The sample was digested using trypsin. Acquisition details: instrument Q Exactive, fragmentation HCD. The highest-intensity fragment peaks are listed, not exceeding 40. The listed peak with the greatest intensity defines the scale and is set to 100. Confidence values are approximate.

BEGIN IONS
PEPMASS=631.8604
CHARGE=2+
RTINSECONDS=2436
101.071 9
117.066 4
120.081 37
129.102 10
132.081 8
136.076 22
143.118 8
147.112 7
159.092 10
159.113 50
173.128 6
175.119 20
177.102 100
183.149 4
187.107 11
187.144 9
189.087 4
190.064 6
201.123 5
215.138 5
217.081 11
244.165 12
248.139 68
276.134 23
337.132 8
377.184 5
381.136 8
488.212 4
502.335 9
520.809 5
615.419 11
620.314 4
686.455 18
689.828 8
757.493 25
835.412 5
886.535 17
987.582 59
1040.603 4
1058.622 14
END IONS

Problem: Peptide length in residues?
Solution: The peptide is 11 residues long.

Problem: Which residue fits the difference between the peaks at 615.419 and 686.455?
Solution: With a residue mass of 71.037, alanine (A) matches the gap of 71.036.

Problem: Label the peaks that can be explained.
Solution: y1 +R 175.12 | y4 +TIL 502.34 | y5 +I 615.42 | y6 +A 686.46 | y7 +A 757.49 | y8 +E 886.54 | y9 +T 987.58 | y10 +A 1058.62 | b2 +(cam)-FA 276.13 | b3 +T 377.18 | y10-H2O 1040.60 | y10-H2O^2 520.81 | b4-H2O 488.21 | a1 177.10 | a2 248.14 | internal IT-CO 187.14 | internal IT 215.14 | imm(F) 120.08

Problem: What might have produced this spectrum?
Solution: (cam)-FATEAAITILR
Chance of being right: 0.85
Lower-ranked matches: nothing close

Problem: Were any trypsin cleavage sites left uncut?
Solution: Count: 0.

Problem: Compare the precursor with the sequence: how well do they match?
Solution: The mass error is +2.5 ppm, as the calculated m/z is 631.8588.

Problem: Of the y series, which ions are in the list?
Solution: y1, y4, y5, y6, y7, y8, y9 and y10.

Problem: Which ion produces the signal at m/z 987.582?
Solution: Peak m/z 987.582 -> y9: the last 9 residues (TEAAITILR), charge 1+.